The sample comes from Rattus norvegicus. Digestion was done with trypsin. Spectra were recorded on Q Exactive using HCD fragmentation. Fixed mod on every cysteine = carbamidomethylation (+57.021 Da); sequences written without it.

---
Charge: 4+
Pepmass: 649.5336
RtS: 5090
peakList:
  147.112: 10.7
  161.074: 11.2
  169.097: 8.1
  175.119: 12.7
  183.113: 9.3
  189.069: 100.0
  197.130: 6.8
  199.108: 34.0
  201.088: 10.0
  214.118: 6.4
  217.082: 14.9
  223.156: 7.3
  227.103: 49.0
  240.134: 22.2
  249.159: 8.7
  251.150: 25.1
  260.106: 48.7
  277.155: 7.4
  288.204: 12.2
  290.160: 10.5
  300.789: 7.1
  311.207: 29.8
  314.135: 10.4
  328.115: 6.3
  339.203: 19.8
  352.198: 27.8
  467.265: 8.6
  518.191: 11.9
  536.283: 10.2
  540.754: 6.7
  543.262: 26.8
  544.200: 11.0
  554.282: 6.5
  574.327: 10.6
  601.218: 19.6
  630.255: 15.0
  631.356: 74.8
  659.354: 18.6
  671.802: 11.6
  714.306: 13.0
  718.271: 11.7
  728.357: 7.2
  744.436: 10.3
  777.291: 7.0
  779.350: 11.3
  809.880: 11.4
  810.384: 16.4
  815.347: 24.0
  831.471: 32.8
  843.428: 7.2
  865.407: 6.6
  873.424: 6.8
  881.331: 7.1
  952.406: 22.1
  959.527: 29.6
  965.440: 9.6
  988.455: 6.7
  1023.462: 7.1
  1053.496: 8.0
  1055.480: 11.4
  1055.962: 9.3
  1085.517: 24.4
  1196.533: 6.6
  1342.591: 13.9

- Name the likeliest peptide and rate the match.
  1. MGAPESGM[+15.9949]AEYLFDKHTLGHGDES (confidence 99%)

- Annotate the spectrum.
  - b2, 189.069
- b3, 260.106
- internal-HTL, 352.198
- y8, 815.347
- y9, 952.406
- y6, 601.218
- y14 2+ isotope, 810.384
- b7, 630.255
- y2-H2O, 217.082
- y12, 1342.591
- y7, 714.306
- internal-PESGM[+15.9949], 518.191
- y12 2+, 671.802
- y14 2+, 809.880
- y19 2+, 1055.480
- y21 3+, 779.350
- a2, 161.074
- y5, 544.200
- internal-PES, 314.135
- y13 2+, 728.357
- y19-CH4SO 2+, 1023.462
- b8, 777.291
- y10 2+, 540.754
- y15-H2O 2+, 865.407

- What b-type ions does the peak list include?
  b2, b3, b7 and b8.